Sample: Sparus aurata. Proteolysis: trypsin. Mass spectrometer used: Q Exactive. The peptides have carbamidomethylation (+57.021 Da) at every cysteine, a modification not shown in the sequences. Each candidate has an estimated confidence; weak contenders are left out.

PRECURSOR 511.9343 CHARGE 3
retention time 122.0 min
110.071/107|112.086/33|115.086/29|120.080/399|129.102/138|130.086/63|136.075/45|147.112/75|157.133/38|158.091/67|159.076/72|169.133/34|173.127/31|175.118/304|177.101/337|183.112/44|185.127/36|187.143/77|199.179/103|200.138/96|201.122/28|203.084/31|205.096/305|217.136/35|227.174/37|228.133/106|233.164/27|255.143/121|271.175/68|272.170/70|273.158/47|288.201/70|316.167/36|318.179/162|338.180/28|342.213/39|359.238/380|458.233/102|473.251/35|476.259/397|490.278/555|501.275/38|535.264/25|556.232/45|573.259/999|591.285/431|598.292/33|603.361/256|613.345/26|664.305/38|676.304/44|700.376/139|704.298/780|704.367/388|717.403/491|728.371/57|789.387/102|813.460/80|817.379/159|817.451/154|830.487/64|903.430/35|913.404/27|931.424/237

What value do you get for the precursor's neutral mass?
Multiplying (m/z − 1.00728) by 3 gives a neutral mass of 1532.781 Da.

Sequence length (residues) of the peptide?
13 amino acid residues.

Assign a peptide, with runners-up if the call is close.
{"RVSDDMLNLMALR": "99%"}

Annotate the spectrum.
{"b5": 573.26, "b6": 704.30, "y4": 490.28, "y6": 717.40, "b2-NH3^2": 120.08, "y3": 359.24, "y1": 175.12, "y5": 603.36, "b8": 931.42, "b7": 817.38, "y6-NH3": 700.38, "int. LN": 228.13, "a7": 789.39, "b4": 458.23, "int. LN-CO": 200.14, "y7-NH3": 813.46, "y2": 288.20, "y2-NH3": 271.18, "y1-NH3": 158.09, "y7": 830.49, "b5-NH3": 556.23, "a6": 676.30, "y3-NH3": 342.21, "int. AL-CO": 157.13, "int. AL": 185.13, "int. LMA": 316.17, "y4-NH3": 473.25, "a8": 903.43, "imm R-NH3": 112.09, "int. MA": 203.08}